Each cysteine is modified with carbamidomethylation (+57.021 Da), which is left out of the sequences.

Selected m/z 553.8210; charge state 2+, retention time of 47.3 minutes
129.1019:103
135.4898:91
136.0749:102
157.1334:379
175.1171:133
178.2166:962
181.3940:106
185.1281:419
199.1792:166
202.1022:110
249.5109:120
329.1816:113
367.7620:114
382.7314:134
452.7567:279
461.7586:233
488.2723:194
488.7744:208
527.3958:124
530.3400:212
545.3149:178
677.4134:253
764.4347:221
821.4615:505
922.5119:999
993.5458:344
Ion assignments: y1 +R 175.1171; y3 +LK[GG] 530.3400; y4 +F 677.4134; y5 +S 764.4347; y6 +G 821.4615; y7 +T 922.5119; y7++ 461.7586; y8 +A 993.5458; b2 +IA 185.1281; y7-H2O++ 452.7567; y8-H2O++ 488.2723; a2 157.1334; y8-H2O++ M+1 488.7744
Hits:
1. IATGSFLK[GG]R - 99%
Modified residues: a diglycine remnant of ubiquitin on K8
Elemental formula: C49H83N15O14
Calculated monoisotopic mass: 1105.6244 Da
Mass error: +2.8 ppm
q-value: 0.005
Protein's organism: Homo sapiens
Precursor neutral mass: 1105.627 Da

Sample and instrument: Taxon: Homo sapiens. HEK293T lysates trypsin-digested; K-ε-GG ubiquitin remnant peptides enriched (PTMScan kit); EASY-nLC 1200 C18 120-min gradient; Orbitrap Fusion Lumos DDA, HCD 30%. Sample details: strain: HEK293T; material: cells; extract: K-ε-GG ubiquitin remnant peptide enrichment. Proteolytic enzyme: trypsin. The measurements used Orbitrap Fusion Lumos as the mass spectrometer and HCD for fragmentation.